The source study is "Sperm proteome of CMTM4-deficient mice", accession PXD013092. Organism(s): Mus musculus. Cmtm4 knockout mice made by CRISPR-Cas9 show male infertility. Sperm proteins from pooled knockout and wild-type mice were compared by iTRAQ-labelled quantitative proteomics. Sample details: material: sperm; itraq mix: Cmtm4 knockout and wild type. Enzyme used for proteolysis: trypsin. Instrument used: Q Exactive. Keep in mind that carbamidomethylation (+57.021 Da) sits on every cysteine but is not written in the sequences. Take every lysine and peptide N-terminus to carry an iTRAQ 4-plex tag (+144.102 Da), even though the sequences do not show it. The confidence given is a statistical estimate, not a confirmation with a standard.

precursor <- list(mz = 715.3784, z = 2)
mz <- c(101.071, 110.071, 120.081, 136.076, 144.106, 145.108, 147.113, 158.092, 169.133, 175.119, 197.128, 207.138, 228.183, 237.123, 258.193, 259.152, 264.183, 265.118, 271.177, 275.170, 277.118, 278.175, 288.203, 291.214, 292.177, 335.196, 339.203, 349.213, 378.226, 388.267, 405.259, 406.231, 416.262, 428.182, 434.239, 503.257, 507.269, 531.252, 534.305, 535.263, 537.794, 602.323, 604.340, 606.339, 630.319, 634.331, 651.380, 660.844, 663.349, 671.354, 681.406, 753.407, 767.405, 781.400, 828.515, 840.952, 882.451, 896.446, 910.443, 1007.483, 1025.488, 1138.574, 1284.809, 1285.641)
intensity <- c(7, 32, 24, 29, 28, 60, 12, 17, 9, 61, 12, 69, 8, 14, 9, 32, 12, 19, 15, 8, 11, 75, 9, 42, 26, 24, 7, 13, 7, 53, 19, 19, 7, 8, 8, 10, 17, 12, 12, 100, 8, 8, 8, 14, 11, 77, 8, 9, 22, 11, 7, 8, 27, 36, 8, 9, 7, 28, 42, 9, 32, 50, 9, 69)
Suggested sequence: FLEEYTSQLR - very strong
Molecular formula: C62[13C]3H100N15[15N]O20
Precursor mass error: +3.6 ppm
Intensity explained: 32%
Cleavages seen: 8 of 9
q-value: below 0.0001
Organism: Mus musculus
Measured neutral mass: 1428.742 Da
Stretches of unproven order: T6-S7
Explained peaks: y1 = 175.12, y2 = 288.20, y3 = 416.26, y5 = 604.34, y6 = 767.41, y7 = 896.45, y8 = 1025.49, y9 = 1138.57, b1 = 292.18, b2 = 405.26, b3 = 534.31, b4 = 663.35, y1-NH3 = 158.09, y2-NH3 = 271.18, y8-H2O = 1007.48, a1 = 264.18, imm(Q) = 101.07, imm(F) = 120.08, imm(Y) = 136.08, whole tag = 145.11